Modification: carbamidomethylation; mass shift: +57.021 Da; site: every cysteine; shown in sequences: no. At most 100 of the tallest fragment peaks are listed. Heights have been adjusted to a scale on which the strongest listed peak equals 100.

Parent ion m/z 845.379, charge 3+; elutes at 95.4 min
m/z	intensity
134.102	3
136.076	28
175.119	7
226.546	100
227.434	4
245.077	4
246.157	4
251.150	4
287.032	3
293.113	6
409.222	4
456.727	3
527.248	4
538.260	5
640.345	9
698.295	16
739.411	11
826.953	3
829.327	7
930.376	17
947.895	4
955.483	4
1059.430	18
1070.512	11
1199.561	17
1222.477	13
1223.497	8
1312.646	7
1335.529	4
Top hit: HIFELVTDDELYETMCEYAR - 0.99
Molecular formula: C111H164N26O38S2
Calculated mass: 2533.1141 Da
Matched intensity: 60%
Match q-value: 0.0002
Fragment ions: 136.076 immonium Y, 175.119 y1, 245.077 internal DE, 246.157 y2, 251.150 b2, 293.113 internal YE, 409.222 y3, 538.260 y4, 640.345 b5, 698.295 y5, 739.411 b6, 829.327 y6, 930.376 y7, 947.895 y15^2, 955.483 b8, 1059.430 y8, 1070.512 b9, 1199.561 b10, 1222.477 y9, 1312.646 b11

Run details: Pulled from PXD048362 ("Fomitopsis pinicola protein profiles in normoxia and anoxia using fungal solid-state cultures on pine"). Organism(s): Fomitopsis pinicola. Protein digestion was performed with trypsin. Analysis was carried out on Orbitrap Exploris 480.